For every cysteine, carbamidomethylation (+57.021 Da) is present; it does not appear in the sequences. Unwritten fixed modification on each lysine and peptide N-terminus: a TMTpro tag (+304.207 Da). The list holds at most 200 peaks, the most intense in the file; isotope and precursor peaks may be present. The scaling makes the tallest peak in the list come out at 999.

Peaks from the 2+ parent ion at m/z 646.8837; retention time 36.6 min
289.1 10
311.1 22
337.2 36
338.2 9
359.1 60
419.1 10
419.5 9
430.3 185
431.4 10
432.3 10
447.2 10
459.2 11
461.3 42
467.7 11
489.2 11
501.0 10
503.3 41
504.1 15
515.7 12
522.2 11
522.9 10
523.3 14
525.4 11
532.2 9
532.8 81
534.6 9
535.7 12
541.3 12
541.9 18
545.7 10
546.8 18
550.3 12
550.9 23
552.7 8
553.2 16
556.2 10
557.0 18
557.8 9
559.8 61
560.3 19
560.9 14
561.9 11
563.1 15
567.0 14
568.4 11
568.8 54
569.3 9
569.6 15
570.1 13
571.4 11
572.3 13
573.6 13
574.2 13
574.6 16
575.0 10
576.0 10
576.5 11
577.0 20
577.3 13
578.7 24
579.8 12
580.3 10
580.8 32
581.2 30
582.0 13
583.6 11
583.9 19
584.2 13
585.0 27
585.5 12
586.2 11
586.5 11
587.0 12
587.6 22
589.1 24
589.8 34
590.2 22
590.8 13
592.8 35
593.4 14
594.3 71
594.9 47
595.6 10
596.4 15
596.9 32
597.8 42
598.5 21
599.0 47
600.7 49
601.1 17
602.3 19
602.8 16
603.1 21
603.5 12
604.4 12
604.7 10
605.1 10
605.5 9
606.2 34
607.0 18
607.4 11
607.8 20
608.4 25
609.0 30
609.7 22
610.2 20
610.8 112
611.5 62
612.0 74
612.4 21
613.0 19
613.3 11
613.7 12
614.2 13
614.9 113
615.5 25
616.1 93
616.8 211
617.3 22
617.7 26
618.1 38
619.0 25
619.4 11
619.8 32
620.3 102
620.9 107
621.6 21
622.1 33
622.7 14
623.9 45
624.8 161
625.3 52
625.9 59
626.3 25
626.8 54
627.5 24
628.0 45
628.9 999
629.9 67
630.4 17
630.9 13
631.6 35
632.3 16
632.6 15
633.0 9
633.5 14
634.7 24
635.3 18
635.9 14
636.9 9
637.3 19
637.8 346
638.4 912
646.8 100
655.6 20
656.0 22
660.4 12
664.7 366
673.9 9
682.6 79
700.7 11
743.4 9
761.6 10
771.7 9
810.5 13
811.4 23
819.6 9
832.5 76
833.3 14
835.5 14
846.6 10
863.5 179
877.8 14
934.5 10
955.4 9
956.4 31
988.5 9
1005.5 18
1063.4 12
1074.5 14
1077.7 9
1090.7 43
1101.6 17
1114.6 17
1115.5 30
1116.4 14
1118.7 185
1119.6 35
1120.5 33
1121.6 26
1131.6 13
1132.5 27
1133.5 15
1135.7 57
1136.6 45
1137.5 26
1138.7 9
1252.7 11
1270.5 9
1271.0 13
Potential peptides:
1. RATTEAALR (99%)
Mods: only the fixed ones
Calculated mass: 1291.7533 Da
Share of listed intensity explained: 21%
Bonds covered: 3 of 8
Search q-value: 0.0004
Protein match: Transcriptional regulator, TetR family (KY5_0881c, A0A291Q2F0)
Order not fixed by the main ion series: A2-E5, A6-L8
Assigned peaks: precursor-H2O++ at 638.4 | b8+ at 1118.7 | y4+ at 430.3 | b5+ at 863.5 | y8+ at 832.5 | a8+ at 1090.7 | b1+ at 461.3 | b8+ M+1 at 1119.6 | y8+ M+1 at 833.3 | y4+ M+1 at 431.4

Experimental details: Sample origin: Streptomyces formicae. Sample details: material: whole-cell biomass; medium: SFM agar; time: 5 days growth. For digestion, trypsin was used. Precursors were fragmented using CID; instrument: Orbitrap Eclipse. Expect fragment mass errors of up to 0.5 m/z.